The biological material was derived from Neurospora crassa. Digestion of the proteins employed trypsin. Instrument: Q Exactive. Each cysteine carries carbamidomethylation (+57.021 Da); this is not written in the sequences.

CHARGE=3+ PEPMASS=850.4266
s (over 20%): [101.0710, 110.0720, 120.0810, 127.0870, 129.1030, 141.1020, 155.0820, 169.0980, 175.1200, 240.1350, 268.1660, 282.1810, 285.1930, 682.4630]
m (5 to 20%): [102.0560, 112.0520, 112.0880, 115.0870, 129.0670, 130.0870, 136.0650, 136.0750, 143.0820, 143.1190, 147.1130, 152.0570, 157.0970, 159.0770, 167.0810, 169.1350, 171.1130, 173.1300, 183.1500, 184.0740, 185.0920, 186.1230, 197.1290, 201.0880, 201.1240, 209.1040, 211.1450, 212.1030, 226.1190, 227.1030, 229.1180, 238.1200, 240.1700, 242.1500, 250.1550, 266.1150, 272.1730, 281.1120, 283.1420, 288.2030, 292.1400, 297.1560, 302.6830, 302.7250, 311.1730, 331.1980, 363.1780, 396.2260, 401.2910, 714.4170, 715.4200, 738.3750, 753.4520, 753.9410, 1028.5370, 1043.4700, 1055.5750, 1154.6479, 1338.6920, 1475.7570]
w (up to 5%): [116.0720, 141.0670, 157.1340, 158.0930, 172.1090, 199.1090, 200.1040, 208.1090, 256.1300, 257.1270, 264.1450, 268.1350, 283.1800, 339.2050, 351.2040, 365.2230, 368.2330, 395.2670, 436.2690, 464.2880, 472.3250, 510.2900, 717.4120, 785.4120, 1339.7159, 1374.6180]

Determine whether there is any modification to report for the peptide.
Yes. Present: phosphorylation on S12.

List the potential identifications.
{"GPLQPALLDAHS[Phospho]DVEEDPLALLR": 0.99}

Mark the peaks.
ion	m/z
y(1)	175.12
y(2)	288.20
y(3)	401.29
y(4)	472.33
y(6)	682.46
y(9)	1055.58
y(10)	1154.65
b(2)	155.08
b(3)	268.17
b(4)	396.23
y(1)-NH3	158.09
y(12)-H3PO4	1338.69
y(13)-H3PO4	1475.76
y(13)-H3PO4++	738.38
y(19)-H3PO4++	1028.54
b(3)-H2O	250.16
a(2)	127.09
a(3)	240.17
a(4)	368.23
int. PAL	282.18
int. QPA	297.16
int. PLQ	339.21
int. PALL	395.27
int. PALLD	510.29
imm. Q	101.07
imm. E	102.06
imm. H	110.07
imm. R-NH3	112.09

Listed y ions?
y1, y2, y3, y4, y6, y9 and y10.

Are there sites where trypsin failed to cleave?
No site was missed.